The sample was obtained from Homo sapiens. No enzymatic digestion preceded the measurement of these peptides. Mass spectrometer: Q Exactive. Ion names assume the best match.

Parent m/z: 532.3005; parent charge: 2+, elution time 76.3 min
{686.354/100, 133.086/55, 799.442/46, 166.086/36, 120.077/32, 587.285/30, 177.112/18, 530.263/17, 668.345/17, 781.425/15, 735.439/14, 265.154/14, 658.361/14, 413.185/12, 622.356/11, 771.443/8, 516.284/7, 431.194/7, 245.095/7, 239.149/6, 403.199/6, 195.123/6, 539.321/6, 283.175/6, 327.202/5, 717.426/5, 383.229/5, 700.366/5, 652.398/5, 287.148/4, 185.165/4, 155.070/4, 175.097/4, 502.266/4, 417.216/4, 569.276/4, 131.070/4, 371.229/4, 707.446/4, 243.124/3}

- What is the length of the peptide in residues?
  Its length is 10 residues.

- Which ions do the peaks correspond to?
  686.354 -> b7, 799.442 -> b8, 166.086 -> y1, 587.285 -> b6, 530.263 -> b5, 668.345 -> b7-H2O, 781.425 -> b8-H2O, 735.439 -> b8-CH4SO, 265.154 -> y2, 658.361 -> a7, 413.185 -> b4-H2O, 622.356 -> b7-CH4SO, 771.443 -> a8, 431.194 -> b4, 245.095 -> b2, 403.199 -> a4, 539.321 -> internal-PSVVGV, 383.229 -> internal-PSVV, 502.266 -> a5, 569.276 -> b6-H2O

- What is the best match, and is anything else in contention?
  M[Oxidation]PSVVGVLVF [very high, 99%]

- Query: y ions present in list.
  y1 and y2.

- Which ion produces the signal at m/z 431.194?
  The peak at m/z 431.194 belongs to b4, i.e. the first 4 residues (MPSV), charge 1+.

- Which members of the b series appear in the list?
  b2, b4, b5, b6, b7 and b8.

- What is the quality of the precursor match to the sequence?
  Against the calculated m/z of 532.2965, the error is +7.6 ppm.